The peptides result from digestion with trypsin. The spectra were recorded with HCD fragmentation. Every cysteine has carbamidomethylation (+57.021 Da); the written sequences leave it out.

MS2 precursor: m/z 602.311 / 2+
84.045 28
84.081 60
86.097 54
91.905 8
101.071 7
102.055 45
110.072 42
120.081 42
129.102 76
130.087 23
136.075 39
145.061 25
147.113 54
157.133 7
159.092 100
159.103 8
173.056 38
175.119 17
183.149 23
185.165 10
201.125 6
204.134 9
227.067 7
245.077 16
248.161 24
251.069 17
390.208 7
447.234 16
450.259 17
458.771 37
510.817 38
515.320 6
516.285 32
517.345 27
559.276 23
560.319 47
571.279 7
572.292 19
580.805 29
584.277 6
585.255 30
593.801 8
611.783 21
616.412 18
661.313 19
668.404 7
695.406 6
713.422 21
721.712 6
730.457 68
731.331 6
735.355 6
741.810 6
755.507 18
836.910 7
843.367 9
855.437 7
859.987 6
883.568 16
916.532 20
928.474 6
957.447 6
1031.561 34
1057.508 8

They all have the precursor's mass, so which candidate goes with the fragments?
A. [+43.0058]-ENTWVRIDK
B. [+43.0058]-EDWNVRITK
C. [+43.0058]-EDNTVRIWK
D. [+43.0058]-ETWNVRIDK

Answer: B ([+43.0058]-EDWNVRITK).

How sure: 99%
Marked peaks: 84.045 imm(E-H2O) | 84.081 imm(K-NH3) | 86.097 imm(L/I) | 102.055 imm(E) | 129.102 y1-H2O | 130.087 y1-NH3 | 145.061 a1 | 147.113 y1 | 159.092 imm(W) | 173.056 b1 | 248.161 y2 | 450.259 y7-NH3++ | 458.771 y7++ | 516.285 y8++ | 517.345 y4 | 593.801 precursor-NH3++ | 616.412 y5 | 730.457 y6 | 843.367 b6 | 916.532 y7 | 1031.561 y8 | 1057.508 b8